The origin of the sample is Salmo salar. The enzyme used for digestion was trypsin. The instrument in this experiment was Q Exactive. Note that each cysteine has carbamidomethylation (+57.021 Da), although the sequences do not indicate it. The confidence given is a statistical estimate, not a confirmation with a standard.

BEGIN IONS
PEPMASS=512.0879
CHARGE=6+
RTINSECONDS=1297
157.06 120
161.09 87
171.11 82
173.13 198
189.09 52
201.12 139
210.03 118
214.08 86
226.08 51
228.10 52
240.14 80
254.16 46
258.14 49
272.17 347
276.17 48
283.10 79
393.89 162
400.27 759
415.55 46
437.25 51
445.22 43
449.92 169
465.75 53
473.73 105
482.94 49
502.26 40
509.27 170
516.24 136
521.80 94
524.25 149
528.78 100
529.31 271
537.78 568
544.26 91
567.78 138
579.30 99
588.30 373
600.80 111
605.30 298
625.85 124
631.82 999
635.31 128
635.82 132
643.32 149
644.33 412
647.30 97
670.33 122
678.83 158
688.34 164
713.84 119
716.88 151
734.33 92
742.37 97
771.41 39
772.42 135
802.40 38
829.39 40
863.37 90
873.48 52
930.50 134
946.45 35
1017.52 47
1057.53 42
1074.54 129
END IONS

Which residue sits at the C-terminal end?
Lysine, written K.

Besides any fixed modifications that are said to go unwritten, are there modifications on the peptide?
No modifications to list.

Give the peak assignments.
y3 at 400.27, y4 at 529.31, y5 at 644.33, y6 at 772.42, y7 at 873.48, y7++ at 437.25, y8 at 930.50, y8++ at 465.75, y9 at 1017.52, y9++ at 509.27, y10 at 1074.54, y10++ at 537.78, y11++ at 588.30, y12++ at 631.82, y14++ at 716.88, b2 at 201.12, b3 at 258.14, b6 at 643.32, b7 at 771.41, b10++ at 528.78, b12++ at 600.80, y10-NH3 at 1057.53, y11-H2O++ at 579.30, b3-H2O at 240.14, b13-H2O++ at 635.31, b13-NH3++ at 635.82, b14-H2O++ at 678.83, a2 at 173.13, int ST-CO at 161.09, int GL at 171.11, int ST at 189.09, int PR at 254.16, int FK at 276.17

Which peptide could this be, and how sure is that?
VTGTHFKPSTSGSSSSSGLSTGSGTKDEPRK (high, 99%)

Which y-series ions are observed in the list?
y3, y4, y5, y6, y7, y8, y9, y10, y11, y12 and y14.

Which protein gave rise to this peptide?
Fibrinogen alpha chain isoform X1 (fga, A0A1S3SBW9), residues 274 to 304.

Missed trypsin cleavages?
2: after K26 and R30.

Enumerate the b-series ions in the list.
b2, b3, b6, b7, b10 and b12.